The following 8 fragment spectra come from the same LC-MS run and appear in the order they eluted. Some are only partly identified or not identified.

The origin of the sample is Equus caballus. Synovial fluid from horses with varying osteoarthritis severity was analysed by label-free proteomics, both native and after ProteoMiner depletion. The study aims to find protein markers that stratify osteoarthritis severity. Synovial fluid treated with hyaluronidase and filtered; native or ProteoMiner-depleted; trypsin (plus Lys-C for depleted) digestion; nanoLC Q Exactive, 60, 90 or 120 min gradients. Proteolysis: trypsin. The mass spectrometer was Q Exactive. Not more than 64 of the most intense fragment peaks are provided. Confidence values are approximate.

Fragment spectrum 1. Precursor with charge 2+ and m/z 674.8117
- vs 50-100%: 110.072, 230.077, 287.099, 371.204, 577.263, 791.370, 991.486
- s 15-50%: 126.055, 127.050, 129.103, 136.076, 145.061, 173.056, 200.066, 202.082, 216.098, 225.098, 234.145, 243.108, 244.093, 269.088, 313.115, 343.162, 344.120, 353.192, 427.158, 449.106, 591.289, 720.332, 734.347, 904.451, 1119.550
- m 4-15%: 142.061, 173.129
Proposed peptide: DGGGASLAE[Carbamidomethyl]YHSK
Confidence in the match: outside chance, 30%
Runners-up: DGGGASLAEYH[Carbamidomethyl]SK - outside chance, 20%; another sequence or form - uncertain, 50%
Same sequence; the site is what is uncertain.
Measured neutral mass: 1347.609 Da
Fragment assignments (top candidate): 110.072 [immonium H], 129.103 [y1-H2O+], 136.076 [immonium Y], 145.061 [a2+], 173.056 [b2+], 202.082 [a3+], 216.098 [GAS internal], 225.098 [HS internal], 230.077 [b3+], 234.145 [y2+], 243.108 [GGGA internal], 269.088 [b4-H2O+], 287.099 [b4+], 353.192 [y3-H2O+], 371.204 [y3+], 427.158 [b6-H2O+], 720.332 [y5+], 791.370 [y6+], 904.451 [y7+], 991.486 [y8+], 1119.550 [y10+]

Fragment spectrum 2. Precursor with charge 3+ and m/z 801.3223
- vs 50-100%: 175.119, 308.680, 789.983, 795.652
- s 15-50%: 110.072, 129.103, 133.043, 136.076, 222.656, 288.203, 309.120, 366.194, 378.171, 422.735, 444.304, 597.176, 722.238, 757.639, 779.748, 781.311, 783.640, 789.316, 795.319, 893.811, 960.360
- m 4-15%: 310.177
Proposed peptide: DTDQDGRGDAC[Carbamidomethyl]DDDIDGDRIR plus a sodium ion in place of a proton (+21.982 Da), site not determined
Confidence in the match: uncertain, 40%
Runners-up: another sequence or form - uncertain, 60%
Measured neutral mass: 2400.945 Da
Fragment assignments: 133.043 [immonium C(cam)], 175.119 [y1+], 222.656 [y3++], 288.203 [y2+], 308.680 [y5++], 366.194 [y6++], 422.735 [y7++], 444.304 [y3+], 722.238 [b13++], 779.748 [b14++], 795.319 [precursor-H2O+++], 795.652 [precursor-NH3+++], 893.811 [b16++], 960.360 [b9+]

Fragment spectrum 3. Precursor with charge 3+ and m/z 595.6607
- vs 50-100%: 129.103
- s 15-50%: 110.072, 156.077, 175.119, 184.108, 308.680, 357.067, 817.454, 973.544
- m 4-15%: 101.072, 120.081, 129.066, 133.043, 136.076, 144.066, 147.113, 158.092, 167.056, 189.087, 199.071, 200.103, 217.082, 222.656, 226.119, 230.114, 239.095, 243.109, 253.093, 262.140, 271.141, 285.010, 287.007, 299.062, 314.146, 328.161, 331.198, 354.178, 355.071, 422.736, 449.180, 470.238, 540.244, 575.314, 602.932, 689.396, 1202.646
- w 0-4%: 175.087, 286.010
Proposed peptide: [Carbamidomethyl]-VNGAAITQGVQTTRPSK
Confidence in the match: favoured, 70%
Runners-up: another sequence or form - outside chance, 30%
Measured neutral mass: 1783.960 Da
Fragment assignments: 101.072 [immonium Q], 129.103 [a1+], 147.113 [y1+], 200.103 [GAA internal], 243.109 [NGA internal], 271.141 [b2+], 314.146 [NGAA internal], 328.161 [b3+], 331.198 [y3+], 470.238 [b5+], 689.396 [y6+], 817.454 [y7+], 973.544 [y9+], 1202.646 [y11+]

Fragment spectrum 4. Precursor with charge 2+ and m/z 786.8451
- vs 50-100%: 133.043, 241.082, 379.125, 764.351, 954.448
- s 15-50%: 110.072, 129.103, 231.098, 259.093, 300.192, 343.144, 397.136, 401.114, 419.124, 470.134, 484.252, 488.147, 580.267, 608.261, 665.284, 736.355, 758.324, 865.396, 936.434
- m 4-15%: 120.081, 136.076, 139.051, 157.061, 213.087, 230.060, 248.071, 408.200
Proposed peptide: EEC[Carbamidomethyl]SIPVC[Carbamidomethyl]GGHGVTA
Confidence in the match: probable, 90%
Theoretical neutral mass: 1571.6708 Da
Error: +3.1 ppm
Bonds covered: 5 of 14
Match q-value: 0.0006
From protein: Prothrombin (F2, F7BFJ1)
Measured neutral mass: 1571.676 Da
Cleavage: one end was not made by the enzyme
Fragment assignments: 110.072 [immonium H], 133.043 [immonium C(cam)], 231.098 [a2+], 241.082 [b2-H2O+], 259.093 [b2+], 401.114 [b3-H2O+], 419.124 [b3+], 484.252 [y5+], 488.147 [b4-H2O+], 608.261 [PVC[Carbamidomethyl]GGH internal], 758.324 [y8+], 936.434 [y10-H2O+], 954.448 [y10+]

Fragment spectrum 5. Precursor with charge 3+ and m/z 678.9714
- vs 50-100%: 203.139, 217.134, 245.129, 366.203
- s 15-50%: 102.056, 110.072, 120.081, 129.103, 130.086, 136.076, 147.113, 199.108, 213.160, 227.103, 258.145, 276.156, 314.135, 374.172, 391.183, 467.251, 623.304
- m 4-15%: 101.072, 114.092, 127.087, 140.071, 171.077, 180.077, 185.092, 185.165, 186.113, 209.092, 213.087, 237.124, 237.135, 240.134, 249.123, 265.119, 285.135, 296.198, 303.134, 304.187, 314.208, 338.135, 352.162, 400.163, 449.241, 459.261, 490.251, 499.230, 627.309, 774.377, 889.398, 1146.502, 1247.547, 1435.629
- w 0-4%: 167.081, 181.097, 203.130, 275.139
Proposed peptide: PFEPESTTEQDFHVDEK
Confidence in the match: secure, 99%
Theoretical neutral mass: 2033.8854 Da
Error: +3.4 ppm
Bonds covered: 12 of 16
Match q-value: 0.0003
Measured neutral mass: 2033.892 Da
Fragment assignments: 101.072 [immonium Q], 102.056 [immonium E], 110.072 [immonium H], 120.081 [immonium F], 129.103 [y1-H2O+], 130.086 [y1-NH3+], 147.113 [y1+], 199.108 [EP-CO internal], 209.092 [EP-H2O internal], 217.134 [a2+], 227.103 [EP internal], 237.135 [HV internal], 245.129 [b2+], 258.145 [y2-H2O+], 276.156 [y2+], 285.135 [FH internal], 314.135 [PES internal], 352.162 [HVD internal], 374.172 [b3+], 391.183 [y3+], 400.163 [DFH internal], 490.251 [y4+], 499.230 [DFHV internal], 627.309 [y5+], 774.377 [y6+], 889.398 [b8+], 1146.502 [b10+], 1247.547 [y10+], 1435.629 [y12+]

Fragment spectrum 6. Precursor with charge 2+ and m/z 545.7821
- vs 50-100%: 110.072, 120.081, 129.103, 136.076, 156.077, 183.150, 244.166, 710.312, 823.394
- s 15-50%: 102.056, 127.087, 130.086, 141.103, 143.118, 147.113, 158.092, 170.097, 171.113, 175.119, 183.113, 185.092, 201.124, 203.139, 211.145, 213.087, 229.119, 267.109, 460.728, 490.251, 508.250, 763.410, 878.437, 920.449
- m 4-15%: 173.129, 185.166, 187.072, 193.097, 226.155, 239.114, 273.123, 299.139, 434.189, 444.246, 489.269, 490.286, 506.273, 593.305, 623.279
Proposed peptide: VAPLSDE[Carbamidomethyl]FR
Confidence in the match: favoured, 70%
Runners-up: another sequence or form - outside chance, 30%
Measured neutral mass: 1089.550 Da
Fragment assignments: 120.081 [immonium F], 143.118 [a2+], 158.092 [y1-NH3+], 171.113 [b2+], 175.119 [y1+], 460.728 [y7++], 508.250 [y3+], 623.279 [y4+], 710.312 [y5+], 823.394 [y6+], 920.449 [y7+]

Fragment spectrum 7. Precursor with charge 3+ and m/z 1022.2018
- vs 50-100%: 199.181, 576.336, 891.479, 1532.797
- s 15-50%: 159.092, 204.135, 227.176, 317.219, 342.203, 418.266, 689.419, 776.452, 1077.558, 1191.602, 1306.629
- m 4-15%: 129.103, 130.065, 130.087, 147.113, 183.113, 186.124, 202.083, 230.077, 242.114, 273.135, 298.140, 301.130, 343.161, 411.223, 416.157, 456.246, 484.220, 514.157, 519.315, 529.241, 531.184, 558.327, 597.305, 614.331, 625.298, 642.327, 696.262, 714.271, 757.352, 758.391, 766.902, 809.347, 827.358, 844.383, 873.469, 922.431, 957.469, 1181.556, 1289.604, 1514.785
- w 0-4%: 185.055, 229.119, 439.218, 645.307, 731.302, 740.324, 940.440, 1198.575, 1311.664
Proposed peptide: DLINSTDYLINVSTSVRNSTHFLAPASK at M+1
Confidence in the match: outside chance, 30%
Runners-up: KKPTPEPPVIDEAGSGLDNGDFMLIPTPK at M+1 - outside chance, 15%; another sequence or form - uncertain, 55%
More than one sequence is compatible with the scan.
Measured neutral mass: 3063.584 Da (M+1 peak)
Fragment assignments (top candidate): 129.103 [y1-H2O+], 130.087 [y1-NH3+], 147.113 [y1+], 229.119 [b2+], 342.203 [b3+], 439.218 [b4-NH3+], 456.246 [b4+]

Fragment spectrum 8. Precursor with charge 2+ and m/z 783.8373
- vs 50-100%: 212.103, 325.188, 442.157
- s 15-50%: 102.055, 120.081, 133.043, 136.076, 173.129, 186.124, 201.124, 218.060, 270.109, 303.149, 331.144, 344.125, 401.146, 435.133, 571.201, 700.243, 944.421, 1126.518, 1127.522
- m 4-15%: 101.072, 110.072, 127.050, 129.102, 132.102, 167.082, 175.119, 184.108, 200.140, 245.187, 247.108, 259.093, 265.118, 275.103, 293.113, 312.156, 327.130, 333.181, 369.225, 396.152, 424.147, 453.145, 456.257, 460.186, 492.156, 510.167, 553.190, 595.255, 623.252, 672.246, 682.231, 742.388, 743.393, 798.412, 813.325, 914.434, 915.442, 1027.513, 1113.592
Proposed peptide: EYC[Carbamidomethyl]GIPGDGDEELL
Confidence in the match: probable, 90%
Theoretical neutral mass: 1565.6556 Da
Error: +2.9 ppm
Bonds covered: 6 of 13
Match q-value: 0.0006
Measured neutral mass: 1565.660 Da
Cleavage: one end was not made by the enzyme
Fragment assignments: 102.055 [a1+], 132.102 [y1+], 133.043 [immonium C(cam)], 136.076 [immonium Y], 245.187 [y2+], 265.118 [a2+], 275.103 [b2-H2O+], 293.113 [b2+], 435.133 [b3-H2O+], 453.145 [b3+], 492.156 [b4-H2O+], 510.167 [b4+], 595.255 [a5+], 623.252 [b5+], 944.421 [y9+]